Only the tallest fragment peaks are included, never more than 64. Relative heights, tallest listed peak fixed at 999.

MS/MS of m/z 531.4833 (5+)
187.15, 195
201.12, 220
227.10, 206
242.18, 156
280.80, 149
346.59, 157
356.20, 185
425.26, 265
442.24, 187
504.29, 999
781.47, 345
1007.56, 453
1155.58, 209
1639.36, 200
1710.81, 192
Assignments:
425.26	y3 +HLR
781.47	y6 +LKD
1007.56	y8 +PE
504.29	y8(2+)
201.12	int. SL
227.10	int. PE
ID: LKGSAPSDM(ox)LDSLTTIPELKDHLR
Conf.: 60%
Other possibilities: anything else (prob. 40%)
Measured neutral mass: 2652.380 Da

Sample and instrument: The origin of the sample is Mus musculus. Enzymatic digestion was performed using trypsin. Fragmentation: HCD; instrument: Orbitrap Exploris 480.